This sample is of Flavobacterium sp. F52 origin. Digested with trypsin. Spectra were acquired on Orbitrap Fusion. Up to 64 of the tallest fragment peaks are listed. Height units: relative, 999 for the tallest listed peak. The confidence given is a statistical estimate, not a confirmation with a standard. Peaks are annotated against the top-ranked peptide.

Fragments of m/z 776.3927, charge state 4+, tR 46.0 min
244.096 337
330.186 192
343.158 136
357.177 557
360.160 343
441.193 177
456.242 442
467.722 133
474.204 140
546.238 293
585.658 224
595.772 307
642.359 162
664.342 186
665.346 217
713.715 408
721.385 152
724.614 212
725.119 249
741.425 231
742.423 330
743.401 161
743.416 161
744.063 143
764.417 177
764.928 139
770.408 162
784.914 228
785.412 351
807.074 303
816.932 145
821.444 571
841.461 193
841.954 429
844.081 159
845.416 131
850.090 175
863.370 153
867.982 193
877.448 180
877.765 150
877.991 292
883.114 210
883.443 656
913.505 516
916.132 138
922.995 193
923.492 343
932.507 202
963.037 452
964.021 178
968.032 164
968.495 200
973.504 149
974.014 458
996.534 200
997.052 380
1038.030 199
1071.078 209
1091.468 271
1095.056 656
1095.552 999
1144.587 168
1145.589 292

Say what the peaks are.
* 244.096 = b3
* 343.158 = int(VNE)
* 357.177 = b4
* 360.160 = int(VEM)
* 456.242 = b5
* 664.342 = y11++
* 784.914 = y13++
* 785.412 = y13++ M+1
* 807.074 = y20+++
* 841.461 = y14++
* 850.090 = y21+++
* 883.114 = y22+++
* 916.132 = y23+++
* 922.995 = y15++
* 923.492 = y15++ M+1
* 973.504 = y16++
* 1038.030 = y17++
* 1095.056 = y18++
* 1095.552 = y18++ M+1
* 1144.587 = y19++

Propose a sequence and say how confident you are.
GADLVVEMVNETYLQIVDKTEEQTLHK (almost certain, 99%)

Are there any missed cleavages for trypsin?
1 found, after K19.

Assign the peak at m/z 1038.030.
You are looking at y17++ at m/z 1038.030, which corresponds to the last 17 residues (ETYLQIVDKTEEQTLHK), charge 2+.

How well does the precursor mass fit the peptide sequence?
The expected m/z is 776.3970, making the error -5.6 ppm.

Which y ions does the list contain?
y11, y13, y14, y15, y16, y17, y18, y19, y20, y21, y22 and y23.